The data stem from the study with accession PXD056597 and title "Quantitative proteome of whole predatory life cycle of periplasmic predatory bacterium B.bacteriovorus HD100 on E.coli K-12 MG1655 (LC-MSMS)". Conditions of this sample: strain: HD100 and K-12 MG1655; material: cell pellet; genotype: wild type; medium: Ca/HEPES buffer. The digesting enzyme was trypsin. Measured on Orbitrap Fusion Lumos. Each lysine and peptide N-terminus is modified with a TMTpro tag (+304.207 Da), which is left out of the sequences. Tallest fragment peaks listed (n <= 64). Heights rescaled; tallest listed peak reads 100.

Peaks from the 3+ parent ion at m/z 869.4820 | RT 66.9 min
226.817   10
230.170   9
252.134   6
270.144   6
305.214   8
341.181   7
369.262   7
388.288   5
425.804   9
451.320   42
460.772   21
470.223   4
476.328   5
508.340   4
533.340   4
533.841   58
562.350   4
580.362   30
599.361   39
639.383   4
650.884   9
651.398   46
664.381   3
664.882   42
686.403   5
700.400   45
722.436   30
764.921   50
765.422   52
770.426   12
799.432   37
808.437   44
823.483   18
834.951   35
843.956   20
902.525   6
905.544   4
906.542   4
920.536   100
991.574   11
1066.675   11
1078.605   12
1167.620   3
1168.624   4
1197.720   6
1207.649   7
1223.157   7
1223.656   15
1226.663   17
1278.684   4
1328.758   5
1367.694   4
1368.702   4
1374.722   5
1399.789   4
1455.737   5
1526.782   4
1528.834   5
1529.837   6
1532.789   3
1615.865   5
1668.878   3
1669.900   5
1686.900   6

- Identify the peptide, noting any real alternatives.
  1. KITDMMAESAPTAAEK: 99%

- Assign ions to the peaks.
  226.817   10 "?"
230.170   9 "?"
252.134   6 "int(APT-H2O)"
270.144   6 "int(APT)"
305.214   8 "cleaved tag"
341.181   7 "int(APTA)"
369.262   7 "b(1)(2+)"
388.288   5 "?"
425.804   9 "b(2)(2+)"
451.320   42 "y(1)"
460.772   21 "y(6)(2+)"
470.223   4 "int(PTAAE)"
476.328   5 "b(3)(2+)"
508.340   4 "?"
533.340   4 "?"
533.841   58 "b(4)(2+)"
562.350   4 "y(2)-H2O"
580.362   30 "y(2)"
599.361   39 "b(5)(2+)"
639.383   4 "?"
650.884   9 "?"
651.398   46 "y(3)"
664.381   3 "?"
664.882   42 "b(6)(2+)"
686.403   5 "?"
700.400   45 "b(7)(2+)"
722.436   30 "y(4)"
764.921   50 "b(8)(2+)"
765.422   52 "b(8)(2+)+i"
770.426   12 "?"
799.432   37 "b(9)-H2O(2+)"
808.437   44 "b(9)(2+)"
823.483   18 "y(5)"
834.951   35 "b(10)-H2O(2+)"
843.956   20 "b(10)(2+)"
902.525   6 "y(6)-H2O"
905.544   4 "?"
906.542   4 "?"
920.536   100 "y(6)"
991.574   11 "y(7)"
1066.675   11 "b(4)"
1078.605   12 "y(8)"
1167.620   3 "?"
1168.624   4 "?"
1197.720   6 "b(5)"
1207.649   7 "y(9)"
1223.157   7 "?"
1223.656   15 "?"
1226.663   17 "?"
1278.684   4 "y(10)"
1328.758   5 "b(6)"
1367.694   4 "?"
1368.702   4 "?"
1374.722   5 "?"
1399.789   4 "b(7)"
1455.737   5 "?"
1526.782   4 "?"
1528.834   5 "b(8)"
1529.837   6 "b(8)+i"
1532.789   3 "?"
1615.865   5 "b(9)"
1668.878   3 "?"
1669.900   5 "?"
1686.900   6 "b(10)"